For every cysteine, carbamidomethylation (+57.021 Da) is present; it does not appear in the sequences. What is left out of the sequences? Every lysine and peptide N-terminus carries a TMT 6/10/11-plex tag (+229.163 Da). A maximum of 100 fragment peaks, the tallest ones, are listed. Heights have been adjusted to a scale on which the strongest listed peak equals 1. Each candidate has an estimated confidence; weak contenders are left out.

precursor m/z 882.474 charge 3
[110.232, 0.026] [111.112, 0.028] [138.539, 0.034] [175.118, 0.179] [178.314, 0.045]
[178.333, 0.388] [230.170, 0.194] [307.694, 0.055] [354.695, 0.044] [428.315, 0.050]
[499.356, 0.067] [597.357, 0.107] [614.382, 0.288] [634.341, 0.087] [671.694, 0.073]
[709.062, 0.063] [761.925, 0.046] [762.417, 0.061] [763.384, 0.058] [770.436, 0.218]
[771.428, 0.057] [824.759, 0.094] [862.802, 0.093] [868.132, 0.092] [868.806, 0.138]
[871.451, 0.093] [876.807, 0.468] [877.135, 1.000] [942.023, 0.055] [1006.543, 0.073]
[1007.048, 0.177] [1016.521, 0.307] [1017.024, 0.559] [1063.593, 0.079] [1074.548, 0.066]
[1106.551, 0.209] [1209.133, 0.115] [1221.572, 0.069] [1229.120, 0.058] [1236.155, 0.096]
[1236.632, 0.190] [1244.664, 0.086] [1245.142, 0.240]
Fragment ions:
175.118	y1+
634.341	y6+
763.384	y7+
1106.551	y10+
1221.572	y11+
1016.521	y17++
499.356	b2+
614.382	b3+
307.694	b3++
770.436	b10++
942.023	b13++
1006.543	b14++
1236.155	b19++
597.357	b3-NH3+
761.925	b10-NH3++
876.807	precursor-NH3+++
230.170	cleaved tag
877.135	precursor-NH3+++ 13C
1017.024	y17++ 13C
Possible sequences:
- IRDPNQGGKDITEEIMSGAR, probability 0.90
Mods: only the fixed ones
Elemental formula: C105[13C]8H191N31[15N]2O37S
Matched intensity: 63%
Bond coverage: 7 of 19
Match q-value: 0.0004
Organism: Homo sapiens
Measured neutral mass: 2644.400 Da
Order not fixed by the main ion series: I1-R2, P4-K9, I11-E13, I15-A19

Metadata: The sample analysed here came from Homo sapiens. Conditions of this sample: material: cultured cells. Protease for the digest: trypsin. Measured on Orbitrap Fusion Lumos (HCD).